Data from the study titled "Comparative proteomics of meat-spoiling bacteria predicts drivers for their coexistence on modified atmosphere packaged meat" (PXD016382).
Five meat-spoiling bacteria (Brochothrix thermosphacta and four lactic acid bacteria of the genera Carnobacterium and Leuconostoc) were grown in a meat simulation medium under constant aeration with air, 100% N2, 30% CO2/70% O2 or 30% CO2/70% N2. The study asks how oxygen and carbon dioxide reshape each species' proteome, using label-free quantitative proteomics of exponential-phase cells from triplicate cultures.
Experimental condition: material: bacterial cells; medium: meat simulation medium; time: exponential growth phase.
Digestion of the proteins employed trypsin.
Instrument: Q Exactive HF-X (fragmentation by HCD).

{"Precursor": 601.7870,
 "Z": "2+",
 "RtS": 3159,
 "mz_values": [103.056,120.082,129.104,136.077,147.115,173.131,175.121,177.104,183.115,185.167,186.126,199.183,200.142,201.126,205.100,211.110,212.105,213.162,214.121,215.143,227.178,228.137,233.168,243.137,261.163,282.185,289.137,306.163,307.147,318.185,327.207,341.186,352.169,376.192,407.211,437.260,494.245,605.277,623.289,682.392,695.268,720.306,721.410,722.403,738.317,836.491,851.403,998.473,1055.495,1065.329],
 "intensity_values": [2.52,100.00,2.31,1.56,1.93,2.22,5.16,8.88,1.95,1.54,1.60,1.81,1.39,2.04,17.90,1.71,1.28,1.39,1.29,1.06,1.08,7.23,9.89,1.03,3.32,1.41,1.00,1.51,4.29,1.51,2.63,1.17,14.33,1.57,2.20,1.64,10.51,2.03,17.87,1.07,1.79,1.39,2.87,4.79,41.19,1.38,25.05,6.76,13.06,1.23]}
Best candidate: FGFLDESTMR
Probability correct: 99%
Chemical formula: C53H79N13O17S
Calculated monoisotopic mass: 1201.5438 Da
Bonds covered: 9 of 9
Observed mass: 1201.559 Da
Residues the ladder does not order: none
What each peak is:
120.082,imm F
175.121,y1
177.104,a2
205.100,b2
233.168,internal FL-28
261.163,internal FL
289.137,y2-17
306.163,y2
318.185,internal GFL
352.169,b3
376.192,internal FLD
407.211,y3
494.245,y4
605.277,y5-18
623.289,y5
720.306,y6-18
738.317,y6
851.403,y7
998.473,y8
1055.495,y9